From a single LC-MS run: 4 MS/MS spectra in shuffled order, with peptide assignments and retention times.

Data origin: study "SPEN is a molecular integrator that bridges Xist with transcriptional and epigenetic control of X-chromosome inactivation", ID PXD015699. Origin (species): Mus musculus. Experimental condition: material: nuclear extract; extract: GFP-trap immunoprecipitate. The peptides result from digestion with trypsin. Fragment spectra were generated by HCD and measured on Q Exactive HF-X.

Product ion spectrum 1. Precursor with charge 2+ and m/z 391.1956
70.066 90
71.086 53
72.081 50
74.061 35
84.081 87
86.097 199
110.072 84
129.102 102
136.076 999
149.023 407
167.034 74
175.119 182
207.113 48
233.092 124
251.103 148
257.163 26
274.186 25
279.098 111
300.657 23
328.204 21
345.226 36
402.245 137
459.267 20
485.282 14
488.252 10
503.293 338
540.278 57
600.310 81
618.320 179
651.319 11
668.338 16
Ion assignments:
| m/z | ion |
|---|---|
| 175.12 | y1 +R |
| 274.19 | y2 +V |
| 345.23 | y3 +A |
| 402.25 | y4 +G |
| 503.29 | y5 +T |
| 618.32 | y6 +D |
| 279.10 | b2 +YD |
| 257.16 | y2-NH3 |
| 485.28 | y5-H2O |
| 600.31 | y6-H2O |
| 300.66 | y6-H2O 2+ |
| 251.10 | a2 |
| 72.08 | imm V |
| 74.06 | imm T |
| 136.08 | imm Y |
First choice: YDTGAVR, probability 99%
Eluted at 22.5 min

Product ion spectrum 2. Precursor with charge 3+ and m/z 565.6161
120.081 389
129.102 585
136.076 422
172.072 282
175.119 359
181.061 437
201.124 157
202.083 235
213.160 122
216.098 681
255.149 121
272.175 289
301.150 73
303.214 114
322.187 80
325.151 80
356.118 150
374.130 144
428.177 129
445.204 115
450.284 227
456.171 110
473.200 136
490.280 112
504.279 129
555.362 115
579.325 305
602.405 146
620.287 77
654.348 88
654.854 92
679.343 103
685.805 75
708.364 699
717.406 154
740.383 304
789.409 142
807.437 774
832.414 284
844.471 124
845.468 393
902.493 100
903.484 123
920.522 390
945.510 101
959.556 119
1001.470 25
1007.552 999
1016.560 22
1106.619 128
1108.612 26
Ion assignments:
| m/z | ion |
|---|---|
| 303.21 | y2 +RK |
| 450.28 | y3 +F |
| 579.33 | y4 +E |
| 708.36 | y5 +E |
| 807.44 | y6 +V |
| 920.52 | y7 +L |
| 1007.55 | y8 +S |
| 504.28 | y8 2+ |
| 1106.62 | y9 +V |
| 654.35 | y11 2+ +SN |
| 740.38 | y13 2+ +GD |
| 216.10 | b2 +SQ |
| 129.10 | y1-H2O |
| 903.48 | y7-NH3 |
| 201.12 | internal SL |
| 202.08 | internal SN |
| 213.16 | internal LV |
| 301.15 | internal SNV |
| 374.13 | internal GDSN |
| 120.08 | imm F |
| 654.85 | y11 2+ isotope |
First choice: SQGDSNVSLVEEFRK, probability 99%
Eluted at 46.7 min

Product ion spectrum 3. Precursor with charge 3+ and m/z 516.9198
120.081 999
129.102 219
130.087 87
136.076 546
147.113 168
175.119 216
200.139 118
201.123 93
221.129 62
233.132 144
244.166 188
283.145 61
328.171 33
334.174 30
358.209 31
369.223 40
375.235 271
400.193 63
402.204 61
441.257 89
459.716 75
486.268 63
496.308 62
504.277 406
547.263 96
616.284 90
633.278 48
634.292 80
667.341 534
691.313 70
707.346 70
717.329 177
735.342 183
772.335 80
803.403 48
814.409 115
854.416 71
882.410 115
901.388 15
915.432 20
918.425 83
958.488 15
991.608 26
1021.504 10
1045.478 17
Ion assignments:
| m/z | ion |
|---|---|
| 175.12 | y1 +R |
| 375.24 | y3 +SL |
| 504.28 | y4 +E |
| 667.34 | y5 +Y |
| 334.17 | y5 2+ |
| 814.41 | y6 +F |
| 400.19 | b3 +NRE |
| 547.26 | b4 +F |
| 634.29 | b5 +S |
| 735.34 | b6 +T |
| 882.41 | b7 +F |
| 1045.48 | b8 +Y |
| 358.21 | y3-NH3 |
| 486.27 | y4-H2O |
| 616.28 | b5-H2O |
| 717.33 | b6-H2O |
| 707.35 | a6 |
| 854.42 | a7 |
| 201.12 | internal SL |
| 120.08 | imm F |
| 136.08 | imm Y |
First choice: NREFSTFYESLR, probability 99%
Eluted at 51.6 min

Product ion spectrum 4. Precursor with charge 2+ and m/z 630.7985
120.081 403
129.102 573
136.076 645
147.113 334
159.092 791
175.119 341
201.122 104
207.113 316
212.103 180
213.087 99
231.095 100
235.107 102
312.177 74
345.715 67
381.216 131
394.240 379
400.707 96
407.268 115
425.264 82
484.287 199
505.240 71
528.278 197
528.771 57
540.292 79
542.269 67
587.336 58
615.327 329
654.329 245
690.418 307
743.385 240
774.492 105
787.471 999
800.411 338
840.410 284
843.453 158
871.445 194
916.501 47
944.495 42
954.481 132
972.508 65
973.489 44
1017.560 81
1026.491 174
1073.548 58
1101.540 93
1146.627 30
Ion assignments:
| m/z | ion |
|---|---|
| 175.12 | y1 +R |
| 312.18 | y2 +H |
| 425.26 | y3 +L |
| 540.29 | y4 +D |
| 654.33 | y5 +N |
| 840.41 | y6 +W |
| 1026.49 | y7 +W |
| 235.11 | b2 +AY |
| 505.24 | y7-NH3 2+ |
| 207.11 | a2 |
| 136.08 | imm Y |
| 159.09 | imm W |
First choice: AYWWNDLHR, probability 99%
Eluted at 54.4 min